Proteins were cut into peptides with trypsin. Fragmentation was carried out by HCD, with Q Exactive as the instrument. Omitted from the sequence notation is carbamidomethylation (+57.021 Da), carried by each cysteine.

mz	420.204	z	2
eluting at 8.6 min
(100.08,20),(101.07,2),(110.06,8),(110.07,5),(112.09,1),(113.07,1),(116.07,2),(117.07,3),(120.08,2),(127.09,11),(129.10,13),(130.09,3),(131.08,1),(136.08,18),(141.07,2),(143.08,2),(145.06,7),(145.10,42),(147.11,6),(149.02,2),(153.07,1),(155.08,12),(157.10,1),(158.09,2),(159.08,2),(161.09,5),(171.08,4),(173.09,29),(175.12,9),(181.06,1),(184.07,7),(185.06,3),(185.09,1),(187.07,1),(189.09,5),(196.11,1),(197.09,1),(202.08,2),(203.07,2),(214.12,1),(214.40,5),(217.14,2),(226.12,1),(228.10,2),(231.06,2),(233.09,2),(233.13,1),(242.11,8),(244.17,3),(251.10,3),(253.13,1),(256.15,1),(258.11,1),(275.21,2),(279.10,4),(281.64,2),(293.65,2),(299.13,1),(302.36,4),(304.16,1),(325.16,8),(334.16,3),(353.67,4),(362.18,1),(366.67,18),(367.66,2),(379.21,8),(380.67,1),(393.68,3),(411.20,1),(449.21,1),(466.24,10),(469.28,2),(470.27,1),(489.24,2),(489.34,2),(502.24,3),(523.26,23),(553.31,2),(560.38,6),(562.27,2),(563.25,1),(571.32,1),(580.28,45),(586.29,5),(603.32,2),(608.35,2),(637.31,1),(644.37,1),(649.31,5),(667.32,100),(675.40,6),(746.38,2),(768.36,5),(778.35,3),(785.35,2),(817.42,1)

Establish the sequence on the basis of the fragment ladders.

The precursor ion (m/z 420.204, charge 2+) has a neutral mass of 838.393 Da.

y ladder (C-terminus first), start = water + proton (19.018):
y1 175.12: +156.10 = R
y3 379.21: +204.09 = a gap (could be F + G, in either order)
y4 466.24: +87.03 = S
y5 523.26: +57.02 = G
y6 580.28: +57.02 = G
y7 667.32: +87.04 = S
y8 768.36: +101.04 = T
Between the last y ion and the whole peptide (MH+): 71.04 = A

What the steps support is ATSGGS{204.09}R; they leave the rest open.

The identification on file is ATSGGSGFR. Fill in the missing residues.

The gap of 204.09 is GF, calculated 204.090.
The peptide's calculated mass is 838.393 Da.

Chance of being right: 99%
Marked peaks: 112.09 [imm. R-NH3] | 117.07 [internal SG-CO] | 120.08 [imm. F] | 145.06 [internal SG] | 145.10 [a(2)] | 155.08 [b(2)-H2O] | 158.09 [y(1)-NH3] | 161.09 [internal TS-CO] | 171.08 [internal TS-H2O] | 173.09 [b(2)] | 175.12 [y(1)] | 184.07 [internal SGG-H2O] | 189.09 [internal TS] | 202.08 [internal SGG] | 242.11 [b(3)-H2O] | 253.13 [y(5)-H2O^2] | 281.64 [y(6)-H2O^2] | 299.13 [b(4)-H2O] | 325.16 [y(7)-H2O^2] | 334.16 [y(7)^2] | 362.18 [y(3)-NH3] | 379.21 [y(3)] | 411.20 [precursor-H2O^2] | 449.21 [y(4)-NH3] | 466.24 [y(4)] | 523.26 [y(5)] | 562.27 [y(6)-H2O] | 563.25 [y(6)-NH3] | 580.28 [y(6)] | 649.31 [y(7)-H2O] | 667.32 [y(7)] | 768.36 [y(8)]